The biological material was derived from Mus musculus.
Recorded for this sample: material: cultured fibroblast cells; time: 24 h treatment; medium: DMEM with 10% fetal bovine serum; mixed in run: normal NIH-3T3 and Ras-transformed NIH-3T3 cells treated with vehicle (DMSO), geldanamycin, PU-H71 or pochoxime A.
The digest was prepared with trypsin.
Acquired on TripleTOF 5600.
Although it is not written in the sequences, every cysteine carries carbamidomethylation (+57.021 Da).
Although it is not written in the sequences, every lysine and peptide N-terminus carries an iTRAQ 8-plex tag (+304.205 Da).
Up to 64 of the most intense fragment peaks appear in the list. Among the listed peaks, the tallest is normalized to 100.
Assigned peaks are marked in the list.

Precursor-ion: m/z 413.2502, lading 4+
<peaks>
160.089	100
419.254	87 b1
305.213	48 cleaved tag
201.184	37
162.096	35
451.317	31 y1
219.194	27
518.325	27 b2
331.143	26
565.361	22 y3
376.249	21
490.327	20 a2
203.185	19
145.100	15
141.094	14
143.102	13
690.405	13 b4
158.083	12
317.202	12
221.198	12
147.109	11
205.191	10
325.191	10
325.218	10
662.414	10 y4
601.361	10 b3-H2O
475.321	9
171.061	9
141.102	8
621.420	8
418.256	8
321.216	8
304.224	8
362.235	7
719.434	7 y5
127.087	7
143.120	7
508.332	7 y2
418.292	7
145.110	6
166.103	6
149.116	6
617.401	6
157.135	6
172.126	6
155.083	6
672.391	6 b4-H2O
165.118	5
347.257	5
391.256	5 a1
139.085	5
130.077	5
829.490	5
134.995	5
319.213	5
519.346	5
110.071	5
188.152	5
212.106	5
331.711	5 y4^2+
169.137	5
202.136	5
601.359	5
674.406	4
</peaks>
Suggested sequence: NVTAIQGPGGK (prob. 99%)
Precursor mass error: -0.3 ppm; Intensity explained: 34%; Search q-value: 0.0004; From protein: Isocitrate dehydrogenase [NAD] subunit alpha, mitochondrial (Idh3a, Q9D6R2); Protein positions: 67-77; Precursor neutral mass: 1648.972 Da